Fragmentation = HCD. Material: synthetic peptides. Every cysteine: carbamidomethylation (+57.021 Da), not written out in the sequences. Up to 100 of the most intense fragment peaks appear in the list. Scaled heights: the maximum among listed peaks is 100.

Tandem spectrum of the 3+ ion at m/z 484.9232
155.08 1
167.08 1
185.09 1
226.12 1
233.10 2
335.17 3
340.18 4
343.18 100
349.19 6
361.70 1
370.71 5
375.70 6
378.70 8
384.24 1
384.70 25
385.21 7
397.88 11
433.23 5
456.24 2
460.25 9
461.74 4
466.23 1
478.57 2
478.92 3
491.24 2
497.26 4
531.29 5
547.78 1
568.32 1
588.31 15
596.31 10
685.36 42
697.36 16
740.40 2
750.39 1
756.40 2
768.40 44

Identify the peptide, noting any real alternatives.
GARVPSEAPGAGVER
Estimated probability: 99%

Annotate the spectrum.
155.08 = int(PG); 167.08 = int(PS-H2O); 185.09 = int(PS); 226.12 = int(APG); 340.18 = b7-H2O 2+; 343.18 = y7 2+; 349.19 = b7 2+; 375.70 = b8-H2O 2+; 378.70 = y8 2+; 384.24 = b4; 384.70 = b8 2+; 433.23 = b9 2+; 460.25 = y4; 461.74 = b10 2+; 478.92 = prec-H2O 3+; 497.26 = b11 2+; 531.29 = y5; 568.32 = b6; 588.31 = y6; 685.36 = y7; 697.36 = b7; 740.40 = a8; 750.39 = b8-H2O; 756.40 = y8; 768.40 = b8

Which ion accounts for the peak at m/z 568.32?
The m/z 568.32 peak is b6, meaning the first 6 residues (GARVPS), charge 1+.

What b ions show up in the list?
b4, b6, b7, b8, b9, b10 and b11.

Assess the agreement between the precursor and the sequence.
Since the calculated m/z is 484.9233, the error works out to -0.2 ppm.

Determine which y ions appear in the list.
y4, y5, y6, y7 and y8.